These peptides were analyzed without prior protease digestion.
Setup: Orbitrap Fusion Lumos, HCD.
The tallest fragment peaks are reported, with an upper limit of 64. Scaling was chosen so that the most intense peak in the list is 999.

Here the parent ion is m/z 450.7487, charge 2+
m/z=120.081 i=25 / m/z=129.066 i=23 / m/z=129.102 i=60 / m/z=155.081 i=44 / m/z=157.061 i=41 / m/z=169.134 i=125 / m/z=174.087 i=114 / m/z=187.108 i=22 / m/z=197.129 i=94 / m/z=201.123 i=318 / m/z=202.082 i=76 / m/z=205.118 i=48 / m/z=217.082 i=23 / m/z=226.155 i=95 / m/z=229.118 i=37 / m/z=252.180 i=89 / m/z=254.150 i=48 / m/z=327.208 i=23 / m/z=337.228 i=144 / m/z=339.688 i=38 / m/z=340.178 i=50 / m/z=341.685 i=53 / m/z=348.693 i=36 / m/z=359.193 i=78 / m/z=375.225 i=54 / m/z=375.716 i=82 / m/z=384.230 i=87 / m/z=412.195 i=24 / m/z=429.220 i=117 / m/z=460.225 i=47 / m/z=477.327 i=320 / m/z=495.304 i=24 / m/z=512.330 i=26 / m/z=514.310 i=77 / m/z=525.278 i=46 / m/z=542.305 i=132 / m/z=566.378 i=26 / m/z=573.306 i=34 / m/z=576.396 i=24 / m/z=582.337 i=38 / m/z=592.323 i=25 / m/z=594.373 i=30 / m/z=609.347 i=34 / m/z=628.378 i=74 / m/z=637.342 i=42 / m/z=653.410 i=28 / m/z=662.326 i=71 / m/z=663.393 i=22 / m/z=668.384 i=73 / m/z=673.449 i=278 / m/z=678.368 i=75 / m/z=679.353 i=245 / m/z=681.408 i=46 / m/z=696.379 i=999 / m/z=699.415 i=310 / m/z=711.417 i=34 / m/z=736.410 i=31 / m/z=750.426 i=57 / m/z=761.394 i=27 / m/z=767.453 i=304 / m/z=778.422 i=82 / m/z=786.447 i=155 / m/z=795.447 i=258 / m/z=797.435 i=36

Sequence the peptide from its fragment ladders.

Neutral mass 899.483 Da (precursor m/z 450.7487, 2+).

y-ion ladder, read starting at the C-terminus, from H2O plus a proton (19.018):
y2 205.118: +186.100 = perhaps S + V (order unknown)
y4 359.193: +154.075 = perhaps G + P (order unknown)
y6 628.378: +269.185 = perhaps L/I + R (order unknown)
y7 699.415: +71.037 = A
y8 786.447: +87.032 = S
Last y -> MH+ (whole peptide): 114.04 = N

Series: b; read from: N-terminus; start: a proton (1.007):
b2 202.082: +201.075 = perhaps N + S (order unknown)
b4 429.220: +227.138 = perhaps A + R, or L/I + N, or Q + V (order unknown)
b5 542.305: +113.085 = L/I
b7 696.379: +154.074 = perhaps G + P (order unknown)
b8 795.447: +99.068 = V
Delta (MH+ - H2O - last b): 87.03 = S

From b 429.220, y 628.378 and the neutral mass: 156.10 = R

That gives NSARL(154.074 Da)VS; these steps do not settle the rest. I and L are not distinguished.

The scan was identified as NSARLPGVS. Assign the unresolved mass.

Gap 154.074 -> PG (154.074)
Whole peptide: calculated 899.482 Da, measured 899.483.

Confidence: 99%
Identified fragments:
mz,ion
155.081,int(PG)
174.087,a2
187.108,y2-H2O
202.082,b2
205.118,y2
254.150,int(PGV)
339.688,b7-H2O(2+)
340.178,b7-NH3(2+)
348.693,b7(2+)
359.193,y4
412.195,b4-NH3
429.220,b4
514.310,a5
525.278,b5-NH3
542.305,b5
628.378,y6
668.384,a7
678.368,b7-H2O
679.353,b7-NH3
681.408,y7-H2O
696.379,b7
699.415,y7
767.453,a8
778.422,b8-NH3
786.447,y8
795.447,b8